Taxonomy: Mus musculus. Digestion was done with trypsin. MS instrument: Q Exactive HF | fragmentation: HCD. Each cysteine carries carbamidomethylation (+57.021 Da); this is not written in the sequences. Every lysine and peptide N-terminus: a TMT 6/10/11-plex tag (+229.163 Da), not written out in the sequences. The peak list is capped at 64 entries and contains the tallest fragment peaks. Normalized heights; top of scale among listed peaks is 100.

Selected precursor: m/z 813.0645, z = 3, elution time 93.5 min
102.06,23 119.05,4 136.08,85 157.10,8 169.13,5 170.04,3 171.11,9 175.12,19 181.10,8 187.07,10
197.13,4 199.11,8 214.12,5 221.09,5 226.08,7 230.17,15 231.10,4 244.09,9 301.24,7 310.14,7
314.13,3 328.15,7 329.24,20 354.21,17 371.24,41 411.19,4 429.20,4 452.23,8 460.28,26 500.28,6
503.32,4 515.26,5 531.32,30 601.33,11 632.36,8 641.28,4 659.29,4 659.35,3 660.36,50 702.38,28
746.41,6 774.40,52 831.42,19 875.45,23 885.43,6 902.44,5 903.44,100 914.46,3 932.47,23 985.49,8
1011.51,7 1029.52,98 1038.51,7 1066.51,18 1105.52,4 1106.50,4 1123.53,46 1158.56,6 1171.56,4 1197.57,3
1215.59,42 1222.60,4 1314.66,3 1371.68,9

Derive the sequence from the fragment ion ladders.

The precursor has m/z 813.0645 and charge 3+, which gives a neutral mass of 2436.172 Da.

With water plus a proton (19.018) as the starting point, the y ladder from the C-terminus reads:
y1 175.12: +156.10 = R
y3 371.24: +196.12 = a gap (could be P + V, in either order)
y4 500.28: +129.04 = E
y5 601.33: +101.05 = T
y6 702.38: +101.05 = T
y7 831.42: +129.04 = E
y8 932.47: +101.05 = T
y9 1029.52: +97.05 = P
y10 1158.56: +129.04 = E
y11 1215.59: +57.03 = G
y12 1314.66: +99.07 = V
y13 1371.68: +57.02 = G
Taking the last y ion from MH+ leaves 1065.50 = a gap, left open

b ladder (N-terminus first), start = proton (1.007):
b1 329.24: +328.23 = V with the terminal +229.16
b2 460.28: +131.04 = M
b3 531.32: +71.04 = A
b4 660.36: +129.04 = E
b5 774.40: +114.04 = N
b6 903.44: +129.04 = E
b7 1066.51: +163.07 = Y
b8 1123.53: +57.02 = G
b9 1222.60: +99.07 = V

Together the steps give VMAENEYGVGEPTETTE[196.12]R, with each open stretch written as its mass.

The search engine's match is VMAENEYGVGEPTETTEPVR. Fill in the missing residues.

Gap 196.12 -> PV (196.121)
Its calculated mass is 2436.168 Da, and the precursor gives 2436.172.

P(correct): 0.99
Fragment matches: 175.12 = y1+, 371.24 = y3+, 500.28 = y4+, 601.33 = y5+, 702.38 = y6+, 831.42 = y7+, 932.47 = y8+, 1029.52 = y9+, 515.26 = y9++, 1158.56 = y10+, 1215.59 = y11+, 1314.66 = y12+, 1371.68 = y13+, 329.24 = b1+, 460.28 = b2+, 531.32 = b3+, 660.36 = b4+, 774.40 = b5+, 903.44 = b6+, 1066.51 = b7+, 1123.53 = b8+, 1222.60 = b9+, 354.21 = y3-NH3+, 914.46 = y8-H2O+, 1011.51 = y9-H2O+, 1197.57 = y11-H2O+, 885.43 = b6-H2O+, 1105.52 = b8-H2O+, 1106.50 = b8-NH3+, 301.24 = a1+, 503.32 = a3+, 632.36 = a4+, 746.41 = a5+, 875.45 = a6+, 1038.51 = a7+, 157.10 = int GV, 169.13 = int PV-CO, 171.11 = int PT-CO, 181.10 = int PT-H2O, 187.07 = int GE, 197.13 = int PV, 199.11 = int PT, 214.12 = int GVG, 221.09 = int YG, 226.08 = int EN-H2O, 231.10 = int TE, 244.09 = int EN, 310.14 = int EPT-H2O, 328.15 = int EPT, 429.20 = int PTET, 659.29 = int PTETTE, 102.06 = imm E, 136.08 = imm Y, 230.17 = cleaved tag